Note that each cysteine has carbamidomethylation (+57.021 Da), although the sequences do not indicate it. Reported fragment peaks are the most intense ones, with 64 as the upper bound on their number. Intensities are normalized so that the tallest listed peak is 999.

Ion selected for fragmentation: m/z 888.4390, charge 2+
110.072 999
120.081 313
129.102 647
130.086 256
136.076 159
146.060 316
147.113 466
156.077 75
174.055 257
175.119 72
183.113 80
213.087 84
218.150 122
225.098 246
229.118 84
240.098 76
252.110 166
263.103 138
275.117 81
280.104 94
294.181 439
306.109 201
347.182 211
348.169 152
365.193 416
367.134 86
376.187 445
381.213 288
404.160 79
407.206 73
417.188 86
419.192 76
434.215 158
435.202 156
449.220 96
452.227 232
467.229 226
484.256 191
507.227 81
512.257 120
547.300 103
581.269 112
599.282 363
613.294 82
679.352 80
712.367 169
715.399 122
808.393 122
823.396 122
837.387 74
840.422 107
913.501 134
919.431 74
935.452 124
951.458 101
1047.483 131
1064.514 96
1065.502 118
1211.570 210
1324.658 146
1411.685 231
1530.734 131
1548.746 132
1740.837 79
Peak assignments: y1 +K 147.113; y2 +F 294.181; y3 +W(+3.99) 484.256; y4 +D 599.282; y5 +I 712.367; y6 +Q 840.422; y9 +NEQ 1211.570; y10 +L 1324.658; y11 +S 1411.685; y12 +H 1548.746; b3 +LNH 365.193; b4 +S 452.227; b6 +LN 679.352; b7 +E 808.393; b9 +QQ 1064.514; y1-H2O 129.102; y1-NH3 130.086; y3-NH3 467.229; y4-H2O 581.269; y6-NH3 823.396; y7-NH3 951.458; y12-H2O 1530.734; b3-H2O 347.182; b3-NH3 348.169; b4-H2O 434.215; b4-NH3 435.202; b5-H2O 547.300; b8-NH3 919.431; b9-NH3 1047.483; internal HS 225.098; internal ID 229.118; internal NH 252.110; internal DW(+3.99) 306.109; internal IDW(+3.99) 419.192; Imm-H 110.072; Imm-F 120.081
Peptide matches: {"LNHSLNEQQIDW(+3.99)FK": "high"}
Mods: oxidation to kynurenine on W12
Bonds covered: 12 of 13
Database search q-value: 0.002
Source protein: Aconitate hydratase, mitochondrial (LOC118264042, A0A9R0CX38)
Neutral mass: 1774.863 Da
Order not fixed by the main ion series: L1-N2

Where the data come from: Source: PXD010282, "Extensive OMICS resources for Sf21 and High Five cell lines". The study's record names Spodoptera frugiperda and Trichoplusia ni. Experimental condition: strain: Sf21; material: cells; extract: tryptic peptides, high pH reversed-phase prefractionated; method: MaxQuant Andromeda peak list, HCD FTMS. enzyme=trypsin. Processing: isotope clusters collapsed and converted to charge 1; other peaks left as measured.